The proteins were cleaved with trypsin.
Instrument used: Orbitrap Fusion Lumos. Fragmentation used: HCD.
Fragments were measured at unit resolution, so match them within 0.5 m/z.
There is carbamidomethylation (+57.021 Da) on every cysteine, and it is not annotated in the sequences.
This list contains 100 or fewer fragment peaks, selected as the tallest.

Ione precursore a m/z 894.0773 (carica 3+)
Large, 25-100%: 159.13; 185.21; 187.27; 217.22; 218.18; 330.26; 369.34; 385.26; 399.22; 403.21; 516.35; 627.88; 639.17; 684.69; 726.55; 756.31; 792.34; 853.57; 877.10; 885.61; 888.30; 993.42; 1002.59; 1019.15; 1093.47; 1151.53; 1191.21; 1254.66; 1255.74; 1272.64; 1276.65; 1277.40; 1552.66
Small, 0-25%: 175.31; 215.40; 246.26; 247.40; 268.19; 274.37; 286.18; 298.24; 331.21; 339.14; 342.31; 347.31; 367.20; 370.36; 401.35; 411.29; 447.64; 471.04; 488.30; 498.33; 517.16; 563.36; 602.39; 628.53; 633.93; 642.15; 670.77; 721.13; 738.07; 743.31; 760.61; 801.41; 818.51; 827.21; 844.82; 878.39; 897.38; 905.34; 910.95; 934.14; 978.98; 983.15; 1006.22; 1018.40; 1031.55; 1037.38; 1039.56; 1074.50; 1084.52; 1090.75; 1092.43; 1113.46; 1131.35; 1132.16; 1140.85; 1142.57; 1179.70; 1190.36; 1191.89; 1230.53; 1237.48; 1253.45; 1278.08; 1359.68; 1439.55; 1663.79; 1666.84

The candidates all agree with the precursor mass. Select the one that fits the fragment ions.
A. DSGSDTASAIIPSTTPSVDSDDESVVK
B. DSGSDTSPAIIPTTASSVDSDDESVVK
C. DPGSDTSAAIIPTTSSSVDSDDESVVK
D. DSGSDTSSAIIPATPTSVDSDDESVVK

Answer: A
Matched b and y ion counts: 16 for A, 10 for B, 8 for C and 9 for D.

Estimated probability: 99%
Peak identities:
- y2, 246.26
- b4, 347.31
- b6, 563.36
- y12 2+, 639.17
- b8, 721.13
- b9, 792.34
- b18 2+, 844.82
- y8, 878.39
- b10, 905.34
- y9, 993.42
- b11, 1018.40
- y10-H2O, 1074.50
- y10, 1092.43
- y11, 1179.70
- y12, 1276.65